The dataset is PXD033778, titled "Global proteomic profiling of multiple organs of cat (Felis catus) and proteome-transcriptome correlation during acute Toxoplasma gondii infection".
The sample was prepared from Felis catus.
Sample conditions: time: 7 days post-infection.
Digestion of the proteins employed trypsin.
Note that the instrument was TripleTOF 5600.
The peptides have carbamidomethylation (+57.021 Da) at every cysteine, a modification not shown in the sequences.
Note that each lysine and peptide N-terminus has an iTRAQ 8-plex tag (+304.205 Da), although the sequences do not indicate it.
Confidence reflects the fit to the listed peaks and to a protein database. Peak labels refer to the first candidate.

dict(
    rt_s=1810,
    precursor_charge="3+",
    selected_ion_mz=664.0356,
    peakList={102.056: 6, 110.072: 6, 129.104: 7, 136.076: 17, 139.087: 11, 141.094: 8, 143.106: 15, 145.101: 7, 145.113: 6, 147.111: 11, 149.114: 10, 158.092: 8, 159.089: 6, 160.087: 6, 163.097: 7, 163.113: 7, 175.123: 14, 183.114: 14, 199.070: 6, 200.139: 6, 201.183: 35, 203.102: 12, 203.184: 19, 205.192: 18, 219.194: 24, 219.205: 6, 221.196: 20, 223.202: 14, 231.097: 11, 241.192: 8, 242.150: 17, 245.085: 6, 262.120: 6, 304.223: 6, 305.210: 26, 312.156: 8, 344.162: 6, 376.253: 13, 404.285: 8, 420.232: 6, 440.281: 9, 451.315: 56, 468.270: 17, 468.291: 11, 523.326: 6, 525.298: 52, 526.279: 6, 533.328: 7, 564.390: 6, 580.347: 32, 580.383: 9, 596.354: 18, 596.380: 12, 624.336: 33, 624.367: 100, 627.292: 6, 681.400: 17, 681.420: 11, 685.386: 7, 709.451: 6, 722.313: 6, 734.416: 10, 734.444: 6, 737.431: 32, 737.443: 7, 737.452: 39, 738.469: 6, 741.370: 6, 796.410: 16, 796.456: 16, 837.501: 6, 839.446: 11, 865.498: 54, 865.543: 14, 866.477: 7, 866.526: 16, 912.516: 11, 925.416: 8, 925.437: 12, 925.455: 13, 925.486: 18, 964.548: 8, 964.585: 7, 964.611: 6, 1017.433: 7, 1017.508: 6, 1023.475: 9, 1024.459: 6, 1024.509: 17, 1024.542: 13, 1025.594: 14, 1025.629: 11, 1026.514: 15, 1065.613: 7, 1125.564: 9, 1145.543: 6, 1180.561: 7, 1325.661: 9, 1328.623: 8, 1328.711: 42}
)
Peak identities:
mz,ion
451.315,y1 +K
580.347,y2 +E
681.400,y3 +T
925.486,y5 +ED
1026.514,y6 +T
468.270,b1 +Y
525.298,b2 +G
624.367,b3 +V
737.452,b4 +I
865.498,b5 +Q
964.585,b6 +V
1065.613,b7 +T
440.281,a1
596.380,a3
709.451,a4
102.056,imm E
136.076,imm Y
305.210,intact tag
Candidate peptides:
- YGVIQVTEDTEK: 0.99
Theoretical neutral mass: 1989.0880 Da | Mass error: -1.5 ppm | Explained intensity: 35% | Bond coverage: 10 of 11 | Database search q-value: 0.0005 | Species: Felis catus | Precursor neutral mass: 1989.085 Da